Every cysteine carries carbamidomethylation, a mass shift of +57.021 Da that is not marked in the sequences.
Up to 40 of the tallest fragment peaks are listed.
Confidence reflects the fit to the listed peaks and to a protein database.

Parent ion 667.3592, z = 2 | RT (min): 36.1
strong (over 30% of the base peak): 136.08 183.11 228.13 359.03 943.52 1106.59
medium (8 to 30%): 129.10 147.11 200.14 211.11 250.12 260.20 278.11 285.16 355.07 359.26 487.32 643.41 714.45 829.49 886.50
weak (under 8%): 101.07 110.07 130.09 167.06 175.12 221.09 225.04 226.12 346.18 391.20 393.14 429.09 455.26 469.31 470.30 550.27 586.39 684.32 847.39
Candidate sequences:
1. LNYGGDAGVQVLK, confident
Chemical formula: C59H96N16O19
Theoretical neutral mass: 1332.7038 Da
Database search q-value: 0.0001
Observed mass: 1332.704 Da
Identified fragments:
* 101.07 = imm(Q)
* 129.10 = y1-H2O
* 130.09 = y1-NH3
* 136.08 = imm(Y)
* 147.11 = y1
* 200.14 = a2
* 211.11 = b2-NH3
* 221.09 = int YG
* 228.13 = b2
* 250.12 = int NY-CO
* 260.20 = y2
* 278.11 = int NY
* 285.16 = int GVQ
* 359.26 = y3
* 391.20 = b3
* 393.14 = int YGGD
* 469.31 = y4-H2O
* 470.30 = y4-NH3
* 487.32 = y4
* 586.39 = y5
* 643.41 = y6
* 714.45 = y7
* 847.39 = b9
* 886.50 = y9
* 943.52 = y10
* 1106.59 = y11

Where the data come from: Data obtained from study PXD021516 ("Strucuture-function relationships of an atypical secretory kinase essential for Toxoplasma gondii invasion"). Species sampled: Toxoplasma gondii GT1. Proteolytic enzyme: trypsin. Mass spectrometer used: Q Exactive Plus.